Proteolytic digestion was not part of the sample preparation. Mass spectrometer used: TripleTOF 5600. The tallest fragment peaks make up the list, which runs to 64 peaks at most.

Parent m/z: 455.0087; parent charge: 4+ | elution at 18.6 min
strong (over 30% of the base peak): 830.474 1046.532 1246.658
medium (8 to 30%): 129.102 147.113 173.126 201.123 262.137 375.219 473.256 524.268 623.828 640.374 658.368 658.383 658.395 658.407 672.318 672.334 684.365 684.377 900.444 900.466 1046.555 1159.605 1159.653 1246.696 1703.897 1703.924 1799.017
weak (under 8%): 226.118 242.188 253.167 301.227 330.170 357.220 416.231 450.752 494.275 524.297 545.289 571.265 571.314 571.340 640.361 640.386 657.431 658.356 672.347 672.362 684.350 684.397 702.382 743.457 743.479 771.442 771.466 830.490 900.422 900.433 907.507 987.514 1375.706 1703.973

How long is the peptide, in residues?
The peptide has 16 residues.

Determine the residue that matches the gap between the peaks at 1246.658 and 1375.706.
Observed difference: 129.048. Matching residue: glutamate (E). Residue mass: 129.043.

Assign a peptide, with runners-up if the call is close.
IKTVESITDIRADIDK [firm, 99%]

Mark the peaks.
830.474 y7, 1246.658 y11, 129.102 y1-18, 473.256 y8^2, 658.383 b6, 262.137 y2, 1703.924 y15, 623.828 y11^2, 1159.653 y10, 147.113 y1, 1046.555 y9, 375.219 y3, 416.231 y11^3, 494.275 b9^2, 771.466 b7, 571.340 b5, 357.220 y3-18, 640.361 b6-18, 450.752 parent-17^4, 1375.706 y12, 571.314 y10-18^2, 743.479 a7, 242.188 b2, 330.170 internal TVE, 987.514 b9

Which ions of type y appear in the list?
y1, y2, y3, y7, y8, y9, y10, y11, y12 and y15.

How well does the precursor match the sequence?
Calculated m/z: 455.0058; error: +6.3 ppm.

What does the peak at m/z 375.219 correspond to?
m/z 375.219 corresponds to y3, i.e. the last 3 residues (IDK), charge 1+.

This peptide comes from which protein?
Lysosome-associated membrane glycoprotein 1 (LAMP1, P11279), residues 136 to 151.